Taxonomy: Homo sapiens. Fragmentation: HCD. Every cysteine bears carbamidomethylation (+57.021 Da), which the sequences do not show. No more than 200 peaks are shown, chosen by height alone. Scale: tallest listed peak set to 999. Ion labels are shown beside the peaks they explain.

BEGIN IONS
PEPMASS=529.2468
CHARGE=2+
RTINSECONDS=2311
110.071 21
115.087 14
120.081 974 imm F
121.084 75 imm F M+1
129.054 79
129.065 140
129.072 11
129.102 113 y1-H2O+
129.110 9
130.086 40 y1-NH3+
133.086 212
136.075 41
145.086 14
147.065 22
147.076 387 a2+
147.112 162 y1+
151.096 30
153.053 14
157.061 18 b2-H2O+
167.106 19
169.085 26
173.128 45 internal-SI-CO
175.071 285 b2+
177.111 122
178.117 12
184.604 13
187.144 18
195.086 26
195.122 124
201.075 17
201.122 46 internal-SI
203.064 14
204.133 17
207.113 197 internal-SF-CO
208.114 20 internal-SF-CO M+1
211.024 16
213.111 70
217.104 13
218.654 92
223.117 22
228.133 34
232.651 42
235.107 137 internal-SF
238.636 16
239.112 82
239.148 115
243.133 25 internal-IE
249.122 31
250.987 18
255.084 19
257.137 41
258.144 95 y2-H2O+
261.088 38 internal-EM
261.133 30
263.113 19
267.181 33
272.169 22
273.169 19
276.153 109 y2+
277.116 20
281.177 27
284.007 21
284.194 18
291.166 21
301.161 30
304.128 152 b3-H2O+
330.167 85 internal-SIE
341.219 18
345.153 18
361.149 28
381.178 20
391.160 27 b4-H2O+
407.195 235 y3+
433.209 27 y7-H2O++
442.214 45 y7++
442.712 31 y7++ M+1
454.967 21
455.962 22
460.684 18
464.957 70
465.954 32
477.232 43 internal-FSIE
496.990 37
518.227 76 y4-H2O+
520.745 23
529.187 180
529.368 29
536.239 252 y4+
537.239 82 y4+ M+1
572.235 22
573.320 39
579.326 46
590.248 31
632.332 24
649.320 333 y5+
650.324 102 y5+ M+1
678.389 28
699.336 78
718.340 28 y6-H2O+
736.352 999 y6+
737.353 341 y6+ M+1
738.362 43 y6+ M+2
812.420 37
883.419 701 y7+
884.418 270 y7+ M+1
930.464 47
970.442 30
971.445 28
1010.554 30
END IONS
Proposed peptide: SSFSIEMEK
Chance of being right: 0.99
PTMs: none
Monoisotopic mass: 1056.4798 Da
Precursor mass error: -0.7 ppm
Intensity explained: 70%
Backbone bonds with an ion: 7 of 8
From protein: Nuclear receptor coactivator 4 (NCOA4, Q13772)
Protein positions: 279-287
Organism: Homo sapiens
Neutral mass: 1056.479 Da
Order taken from the database: none